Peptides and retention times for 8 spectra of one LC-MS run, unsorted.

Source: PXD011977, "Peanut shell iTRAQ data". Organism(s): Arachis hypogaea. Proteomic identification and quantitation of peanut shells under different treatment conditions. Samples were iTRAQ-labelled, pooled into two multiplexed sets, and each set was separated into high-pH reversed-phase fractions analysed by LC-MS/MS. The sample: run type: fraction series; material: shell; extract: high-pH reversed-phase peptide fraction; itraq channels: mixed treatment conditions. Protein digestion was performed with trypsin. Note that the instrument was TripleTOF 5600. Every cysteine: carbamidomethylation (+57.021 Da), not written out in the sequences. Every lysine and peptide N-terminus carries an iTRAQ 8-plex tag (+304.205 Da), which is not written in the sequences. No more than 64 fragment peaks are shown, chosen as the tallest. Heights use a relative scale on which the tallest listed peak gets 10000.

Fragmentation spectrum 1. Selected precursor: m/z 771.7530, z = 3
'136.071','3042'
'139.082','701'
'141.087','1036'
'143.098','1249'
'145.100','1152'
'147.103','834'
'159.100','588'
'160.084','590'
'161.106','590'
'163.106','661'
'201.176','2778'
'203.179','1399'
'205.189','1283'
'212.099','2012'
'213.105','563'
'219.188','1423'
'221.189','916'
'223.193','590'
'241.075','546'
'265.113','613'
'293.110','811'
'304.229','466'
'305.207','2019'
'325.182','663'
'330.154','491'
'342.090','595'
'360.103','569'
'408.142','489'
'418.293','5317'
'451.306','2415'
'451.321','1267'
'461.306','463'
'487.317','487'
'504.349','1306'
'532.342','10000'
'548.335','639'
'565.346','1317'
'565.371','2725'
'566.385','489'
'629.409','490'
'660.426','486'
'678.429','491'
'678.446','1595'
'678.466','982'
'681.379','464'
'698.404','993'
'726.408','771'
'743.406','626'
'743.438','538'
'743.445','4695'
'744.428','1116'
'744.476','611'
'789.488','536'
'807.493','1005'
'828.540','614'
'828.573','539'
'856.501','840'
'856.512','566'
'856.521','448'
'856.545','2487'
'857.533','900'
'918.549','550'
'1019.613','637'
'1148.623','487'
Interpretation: LNPNIYEDDQELNK (confidence 0.99)
Peaks accounted for:
int. EDD 360.103
int. YED 408.142
b1 418.293
y1 451.321
a2 504.349
b2 532.342
y2-NH3 548.335
y2 565.371
y3 678.446
b4-NH3 726.408
b4 743.438
y4-H2O 789.488
y4 807.493
b5 856.521
b7 1148.623
Elution time: 22.2 minutes

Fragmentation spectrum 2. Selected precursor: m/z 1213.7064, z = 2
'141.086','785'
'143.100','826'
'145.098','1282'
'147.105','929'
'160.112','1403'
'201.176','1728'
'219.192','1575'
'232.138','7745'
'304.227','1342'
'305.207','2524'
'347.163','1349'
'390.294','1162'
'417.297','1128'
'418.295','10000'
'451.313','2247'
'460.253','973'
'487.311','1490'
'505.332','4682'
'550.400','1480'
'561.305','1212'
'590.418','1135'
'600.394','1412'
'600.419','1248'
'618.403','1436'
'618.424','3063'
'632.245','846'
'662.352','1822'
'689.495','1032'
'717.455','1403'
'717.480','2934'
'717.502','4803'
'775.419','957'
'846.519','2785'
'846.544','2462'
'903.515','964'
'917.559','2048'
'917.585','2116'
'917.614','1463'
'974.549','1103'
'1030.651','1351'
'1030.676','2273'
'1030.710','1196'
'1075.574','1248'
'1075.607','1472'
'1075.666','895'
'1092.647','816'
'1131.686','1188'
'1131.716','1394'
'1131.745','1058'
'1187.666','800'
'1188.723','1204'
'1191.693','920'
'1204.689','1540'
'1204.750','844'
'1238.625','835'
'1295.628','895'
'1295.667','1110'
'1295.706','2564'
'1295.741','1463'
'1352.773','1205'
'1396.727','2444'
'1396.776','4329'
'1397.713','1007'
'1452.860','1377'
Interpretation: ISLVEALTGYTAQLTTLDGR (confidence 0.99)
Peaks accounted for:
y2 232.138
y3 347.163
b1 418.295
y4 460.253
b2-H2O 487.311
b2 505.332
y5 561.305
a3 590.418
b3-H2O 600.394
b3 618.403
y6 662.352
b4 717.480
y7 775.419
b5 846.519
b6 917.559
b7 1030.651
y10 1075.574
b8 1131.686
b9 1188.723
precursor-H2O++ 1204.689
y11 1238.625
y12 1295.667
y13 1396.727
Elution time: 61.1 minutes

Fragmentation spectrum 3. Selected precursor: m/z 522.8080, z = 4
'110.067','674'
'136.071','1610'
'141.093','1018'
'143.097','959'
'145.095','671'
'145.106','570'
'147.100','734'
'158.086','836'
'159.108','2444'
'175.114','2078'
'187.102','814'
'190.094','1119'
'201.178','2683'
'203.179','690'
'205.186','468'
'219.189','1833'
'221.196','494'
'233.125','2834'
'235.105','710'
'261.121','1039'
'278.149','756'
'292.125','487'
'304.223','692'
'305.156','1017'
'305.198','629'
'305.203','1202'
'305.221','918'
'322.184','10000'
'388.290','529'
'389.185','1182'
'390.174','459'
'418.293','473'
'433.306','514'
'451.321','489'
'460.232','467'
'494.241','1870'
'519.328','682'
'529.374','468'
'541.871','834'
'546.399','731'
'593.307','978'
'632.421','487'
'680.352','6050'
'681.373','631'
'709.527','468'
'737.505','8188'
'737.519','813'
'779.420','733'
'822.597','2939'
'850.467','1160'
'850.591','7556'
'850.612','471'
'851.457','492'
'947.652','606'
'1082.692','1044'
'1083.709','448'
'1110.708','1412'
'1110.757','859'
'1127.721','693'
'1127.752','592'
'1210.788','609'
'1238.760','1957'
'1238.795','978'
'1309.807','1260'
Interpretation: KLPYQAVSVGDFR (confidence 0.99)
Peaks accounted for:
y2-NH3 305.156
y2 322.184
int. PYQ 389.185
y4 494.241
y5 593.307
a1 709.527
b1 737.519
y7 779.420
a2 822.597
b2 850.591
b3 947.652
b4 1110.708
b5 1238.760
b6 1309.807
Elution time: 22.8 minutes

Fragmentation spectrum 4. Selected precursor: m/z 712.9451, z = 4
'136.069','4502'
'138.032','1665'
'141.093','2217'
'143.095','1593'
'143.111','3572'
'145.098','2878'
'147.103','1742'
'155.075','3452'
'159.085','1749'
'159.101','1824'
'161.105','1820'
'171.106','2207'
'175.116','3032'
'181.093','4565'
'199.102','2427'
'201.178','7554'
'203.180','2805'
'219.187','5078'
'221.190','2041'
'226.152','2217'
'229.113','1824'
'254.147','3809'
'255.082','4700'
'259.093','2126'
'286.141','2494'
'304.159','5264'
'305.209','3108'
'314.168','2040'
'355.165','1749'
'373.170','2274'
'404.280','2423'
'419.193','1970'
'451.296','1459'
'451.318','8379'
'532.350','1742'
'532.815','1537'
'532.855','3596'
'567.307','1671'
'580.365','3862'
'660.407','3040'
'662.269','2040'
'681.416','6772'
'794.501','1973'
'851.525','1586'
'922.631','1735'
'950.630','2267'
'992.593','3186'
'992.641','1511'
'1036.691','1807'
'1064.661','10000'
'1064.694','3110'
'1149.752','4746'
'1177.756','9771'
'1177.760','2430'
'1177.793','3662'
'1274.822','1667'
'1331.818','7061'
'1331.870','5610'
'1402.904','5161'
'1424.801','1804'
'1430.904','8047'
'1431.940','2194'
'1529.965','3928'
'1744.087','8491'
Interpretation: KNVNLPGVVVDLPTLTEK (confidence 0.99)
Peaks accounted for:
y1 451.318
y2 580.365
y9++ 660.407
y3 681.416
y4 794.501
a3 922.631
b3 950.630
y6 992.593
b4 1064.661
b5 1177.756
b6 1274.822
b7 1331.818
a8 1402.904
b8 1430.904
b9 1529.965
b11 1744.087
Elution time: 34.1 minutes

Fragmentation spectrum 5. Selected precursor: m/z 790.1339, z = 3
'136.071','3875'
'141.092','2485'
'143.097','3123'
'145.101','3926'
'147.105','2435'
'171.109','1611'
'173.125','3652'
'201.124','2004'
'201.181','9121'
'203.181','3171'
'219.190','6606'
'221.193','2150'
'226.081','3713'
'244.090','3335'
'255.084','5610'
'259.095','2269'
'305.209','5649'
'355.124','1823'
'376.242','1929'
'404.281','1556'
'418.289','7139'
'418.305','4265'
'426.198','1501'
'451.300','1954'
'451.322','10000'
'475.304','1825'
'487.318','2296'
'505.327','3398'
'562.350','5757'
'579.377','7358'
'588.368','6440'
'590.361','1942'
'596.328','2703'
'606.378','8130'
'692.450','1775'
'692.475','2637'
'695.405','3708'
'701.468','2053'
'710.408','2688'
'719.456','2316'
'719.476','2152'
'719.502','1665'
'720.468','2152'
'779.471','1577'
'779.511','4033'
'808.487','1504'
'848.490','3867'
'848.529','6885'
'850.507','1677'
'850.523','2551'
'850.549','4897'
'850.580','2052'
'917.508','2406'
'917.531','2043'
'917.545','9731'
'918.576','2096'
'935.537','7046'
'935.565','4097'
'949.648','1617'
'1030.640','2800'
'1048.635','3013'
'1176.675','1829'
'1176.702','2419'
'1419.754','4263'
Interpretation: LSTIESLQNEVASLQK (confidence 0.99)
Peaks accounted for:
tag ion 305.209
b1 418.289
y1 451.322
y6++ 475.304
b2-H2O 487.318
b2 505.327
y2-NH3 562.350
y2 579.377
b3-H2O 588.368
b3 606.378
y3 692.450
b4 719.456
b5 848.490
y5 850.523
b6-H2O 917.531
b6 935.537
b7 1048.635
b8 1176.675
b10 1419.754
Elution time: 49.6 minutes

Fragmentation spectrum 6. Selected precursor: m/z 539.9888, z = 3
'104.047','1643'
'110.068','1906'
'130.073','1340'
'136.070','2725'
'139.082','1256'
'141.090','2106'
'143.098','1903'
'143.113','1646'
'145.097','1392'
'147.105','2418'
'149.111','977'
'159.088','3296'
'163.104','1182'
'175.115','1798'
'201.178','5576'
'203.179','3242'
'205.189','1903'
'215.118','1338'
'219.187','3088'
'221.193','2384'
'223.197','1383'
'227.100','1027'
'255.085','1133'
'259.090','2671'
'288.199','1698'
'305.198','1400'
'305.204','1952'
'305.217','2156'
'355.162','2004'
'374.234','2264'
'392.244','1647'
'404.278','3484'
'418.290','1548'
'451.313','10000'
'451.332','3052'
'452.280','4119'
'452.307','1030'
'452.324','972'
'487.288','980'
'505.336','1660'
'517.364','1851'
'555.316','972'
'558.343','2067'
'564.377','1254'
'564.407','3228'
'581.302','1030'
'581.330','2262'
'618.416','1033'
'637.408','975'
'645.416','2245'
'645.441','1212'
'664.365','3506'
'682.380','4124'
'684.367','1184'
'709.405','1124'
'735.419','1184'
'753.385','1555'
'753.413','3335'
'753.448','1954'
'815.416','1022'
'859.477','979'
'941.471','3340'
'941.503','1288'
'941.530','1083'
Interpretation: FETAMGILK (confidence 0.99)
Peaks accounted for:
tag ion 305.217
y1 451.313
b1 452.280
y2 564.407
b2 581.330
b3-H2O 664.365
b3 682.380
b4 753.413
b6 941.471
Elution time: 36.8 minutes

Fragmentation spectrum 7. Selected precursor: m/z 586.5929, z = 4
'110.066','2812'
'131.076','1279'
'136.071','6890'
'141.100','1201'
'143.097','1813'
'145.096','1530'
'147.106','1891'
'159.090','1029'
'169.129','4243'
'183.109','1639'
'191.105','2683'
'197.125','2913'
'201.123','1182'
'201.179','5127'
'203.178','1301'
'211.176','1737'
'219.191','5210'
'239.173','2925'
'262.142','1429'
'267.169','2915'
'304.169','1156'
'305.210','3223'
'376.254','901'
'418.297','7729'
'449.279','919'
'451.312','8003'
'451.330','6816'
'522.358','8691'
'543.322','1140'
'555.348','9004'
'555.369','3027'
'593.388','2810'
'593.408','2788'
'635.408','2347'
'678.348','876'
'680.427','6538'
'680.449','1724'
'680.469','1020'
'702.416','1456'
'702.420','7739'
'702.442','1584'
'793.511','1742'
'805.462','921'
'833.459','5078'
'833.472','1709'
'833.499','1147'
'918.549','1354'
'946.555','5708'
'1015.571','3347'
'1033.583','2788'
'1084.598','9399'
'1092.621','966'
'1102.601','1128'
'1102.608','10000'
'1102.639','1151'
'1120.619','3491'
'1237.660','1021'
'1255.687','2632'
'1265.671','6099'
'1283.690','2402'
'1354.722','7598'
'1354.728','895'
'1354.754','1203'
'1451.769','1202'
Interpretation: IHFMLSSYAPVISAAK (confidence 0.99)
Peaks accounted for:
int. LS 201.123
b1 418.297
y1 451.312
y2 522.358
b2 555.348
y3 593.388
y4 680.427
b3 702.420
y5 793.511
b4 833.459
b5 946.555
b6-H2O 1015.571
b6 1033.583
a7 1092.621
b7-H2O 1102.601
b7 1120.619
a8 1255.687
b8-H2O 1265.671
b8 1283.690
b9 1354.722
b10 1451.769
Elution time: 39.2 minutes

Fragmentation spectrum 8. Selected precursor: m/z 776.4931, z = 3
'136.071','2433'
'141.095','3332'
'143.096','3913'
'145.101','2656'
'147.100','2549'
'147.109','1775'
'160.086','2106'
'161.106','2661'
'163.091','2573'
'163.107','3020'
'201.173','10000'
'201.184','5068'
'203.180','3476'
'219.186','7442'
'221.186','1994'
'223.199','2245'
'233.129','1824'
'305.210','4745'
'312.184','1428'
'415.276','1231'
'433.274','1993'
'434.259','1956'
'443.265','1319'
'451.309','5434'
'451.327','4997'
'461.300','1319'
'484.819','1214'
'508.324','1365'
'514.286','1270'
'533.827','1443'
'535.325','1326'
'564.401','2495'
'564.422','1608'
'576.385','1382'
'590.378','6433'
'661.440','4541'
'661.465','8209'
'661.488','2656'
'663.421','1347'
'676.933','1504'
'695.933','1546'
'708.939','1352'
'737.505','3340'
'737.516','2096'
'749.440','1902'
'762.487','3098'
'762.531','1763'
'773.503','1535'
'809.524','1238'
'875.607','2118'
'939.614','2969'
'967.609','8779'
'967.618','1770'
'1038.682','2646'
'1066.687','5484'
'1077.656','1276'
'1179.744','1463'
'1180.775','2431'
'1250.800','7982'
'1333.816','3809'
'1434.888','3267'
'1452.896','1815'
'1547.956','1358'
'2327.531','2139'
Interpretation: KTEVLATTITPLK (confidence 0.99)
Peaks accounted for:
y1 451.327
y2 564.401
b5++ 590.378
y3 661.465
b1 737.516
y5 875.607
a3 939.614
b3 967.609
a4 1038.682
b4 1066.687
b5 1179.744
b6 1250.800
b7-H2O 1333.816
b8-H2O 1434.888
b8 1452.896
b9-H2O 1547.956
Elution time: 22.2 minutes